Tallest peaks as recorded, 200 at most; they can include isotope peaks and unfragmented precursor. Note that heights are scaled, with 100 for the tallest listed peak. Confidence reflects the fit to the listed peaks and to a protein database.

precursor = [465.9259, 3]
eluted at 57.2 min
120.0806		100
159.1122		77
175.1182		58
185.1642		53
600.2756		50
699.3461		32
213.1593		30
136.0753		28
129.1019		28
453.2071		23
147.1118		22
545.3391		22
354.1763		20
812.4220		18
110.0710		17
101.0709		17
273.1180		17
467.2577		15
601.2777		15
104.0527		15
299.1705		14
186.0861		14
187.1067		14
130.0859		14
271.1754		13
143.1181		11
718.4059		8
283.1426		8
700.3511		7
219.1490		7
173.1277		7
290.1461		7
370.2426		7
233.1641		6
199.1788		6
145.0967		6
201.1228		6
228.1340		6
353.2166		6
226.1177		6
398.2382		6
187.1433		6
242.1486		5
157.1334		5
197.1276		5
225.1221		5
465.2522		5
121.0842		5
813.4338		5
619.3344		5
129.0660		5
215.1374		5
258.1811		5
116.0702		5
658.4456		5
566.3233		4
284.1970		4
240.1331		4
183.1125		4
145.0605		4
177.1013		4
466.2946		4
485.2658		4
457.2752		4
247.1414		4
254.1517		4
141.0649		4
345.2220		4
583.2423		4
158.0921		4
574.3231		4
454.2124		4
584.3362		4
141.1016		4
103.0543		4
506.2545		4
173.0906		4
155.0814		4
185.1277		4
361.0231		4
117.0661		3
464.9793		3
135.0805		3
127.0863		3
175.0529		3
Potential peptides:
#1 SVGGALVLVFYDR: near certain, 99%
Molecular formula: C65H102N16O18; Monoisotopic mass: 1394.7558 Da; Error: +0.1 ppm; Backbone bonds with an ion: 8 of 12
Fragment annotation: imm(F) = 120.0806; a2 = 159.1122; y1 = 175.1182; internal-LV-CO = 185.1642; y4 = 600.2756; y5 = 699.3461; internal-LV = 213.1593; imm(Y) = 136.0753; y3 = 453.2071; b5-H2O = 354.1763; y6 = 812.4220; internal-GA-CO = 101.0709; y2-NH3 = 273.1180; y4 iso1 = 601.2777; internal-GGAL = 299.1705; internal-GGA = 186.0861; b2 = 187.1067; b4-H2O = 283.1426; y5 iso1 = 700.3511; internal-VF-CO = 219.1490; y2 = 290.1461; b3-H2O = 226.1177; internal-GAL = 242.1486; internal-AL-CO = 157.1334; imm(F) iso1 = 121.0842; internal-GA = 129.0660; b7-H2O = 566.3233; internal-ALV = 284.1970; b6 = 485.2658; a6 = 457.2752; internal-VF = 247.1414; y4-NH3 = 583.2423; y1-NH3 = 158.0921; y3 iso1 = 454.2124; b7 = 584.3362; internal-AL = 185.1277

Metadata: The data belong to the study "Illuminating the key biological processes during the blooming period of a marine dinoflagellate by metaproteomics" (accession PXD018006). This sample is of Prorocentrum donghaiense origin. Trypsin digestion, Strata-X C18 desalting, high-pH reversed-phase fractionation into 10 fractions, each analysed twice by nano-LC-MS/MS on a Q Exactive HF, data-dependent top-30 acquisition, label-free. Proteins were digested with trypsin. Instrument and fragmentation method: Q Exactive HF, HCD.